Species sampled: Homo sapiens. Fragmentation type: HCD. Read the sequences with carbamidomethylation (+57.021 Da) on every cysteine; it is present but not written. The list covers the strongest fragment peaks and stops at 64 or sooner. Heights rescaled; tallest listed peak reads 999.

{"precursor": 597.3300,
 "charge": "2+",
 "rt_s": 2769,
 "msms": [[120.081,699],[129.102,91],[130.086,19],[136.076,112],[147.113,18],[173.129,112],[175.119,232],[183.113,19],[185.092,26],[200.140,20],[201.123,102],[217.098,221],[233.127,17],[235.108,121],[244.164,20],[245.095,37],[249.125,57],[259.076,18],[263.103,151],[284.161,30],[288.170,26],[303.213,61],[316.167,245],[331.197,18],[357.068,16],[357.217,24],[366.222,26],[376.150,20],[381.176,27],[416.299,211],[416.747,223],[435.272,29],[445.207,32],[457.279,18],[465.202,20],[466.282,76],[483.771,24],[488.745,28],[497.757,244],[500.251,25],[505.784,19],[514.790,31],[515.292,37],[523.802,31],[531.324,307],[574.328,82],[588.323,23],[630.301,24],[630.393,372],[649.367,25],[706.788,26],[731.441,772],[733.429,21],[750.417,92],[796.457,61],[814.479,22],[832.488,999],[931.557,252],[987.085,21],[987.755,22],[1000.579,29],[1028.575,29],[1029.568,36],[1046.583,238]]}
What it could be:
1. FN[Deamidated]VTTVDLKR | 0.99
Calculated monoisotopic mass: 1192.6452 Da
Backbone bonds with an ion: 9 of 9
Interpreted peaks: 175.119 y_1, 303.213 y_2, 416.299 y_3, 531.324 y_4, 630.393 y_5, 731.441 y_6, 366.222 y_6++, 832.488 y_7, 416.747 y_7++, 931.557 y_8, 466.282 y_8++, 1046.583 y_9, 523.802 y_9++, 263.103 b_2, 357.217 y_6-H2O++, 814.479 y_7-H2O, 457.279 y_8-H2O++, 1028.575 y_9-H2O, 1029.568 y_9-NH3, 514.790 y_9-H2O++, 245.095 b_2-H2O, 445.207 b_4-H2O, 235.108 a_2, 588.323 p-H2O++, 173.129 int(VT-CO), 183.113 int(VT-H2O), 201.123 int(VT), 120.081 imm(F), 515.292 y_9-H2O++ 13C